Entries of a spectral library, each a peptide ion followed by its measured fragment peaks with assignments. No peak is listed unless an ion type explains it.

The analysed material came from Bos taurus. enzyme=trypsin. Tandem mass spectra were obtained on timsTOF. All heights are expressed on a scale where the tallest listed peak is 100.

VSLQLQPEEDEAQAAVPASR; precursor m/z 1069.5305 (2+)
2138.048		100 precursor
430.237		83 y4
669.385		56 b6
1469.675		24 y14
541.326		19 b5
651.373		12 b6-H2O
1061.024		11 precursor-NH3 2+
799.432		7 y8
428.252		6 b4
529.301		6 y5
1060.518		5 precursor-H2O 2+
976.484		4 y18 2+
513.330		4 a5
1372.610		3 y13
652.349		3 b6-NH3
400.251		3 a4
870.464		2 y9
871.470		2 y9 isotope
1339.647		2 b12
300.189		2 b3
410.234		2 b4-H2O
P(correct): 99%

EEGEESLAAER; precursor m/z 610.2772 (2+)
646.347		100 y6
775.390		84 y7
961.455		53 y9
446.234		38 y4
559.318		33 y5
375.195		20 y3
904.434		14 y8
427.146		13 b4-H2O
757.379		12 y7-H2O
316.115		11 b3
556.188		11 b5-H2O
943.439		11 y9-H2O
628.338		9 y6-H2O
241.081		9 b2-H2O
445.152		8 b4
643.221		7 b6-H2O
304.164		6 y2
472.224		4 y9-H2O 2+
298.099		4 b3-H2O
886.425		4 y8-H2O
827.328		3 b8-H2O
574.198		3 b5
259.089		3 b2
231.099		3 a2
661.236		2 b6
1090.498		2 y10
287.132		2 y2-NH3
P(correct): 99%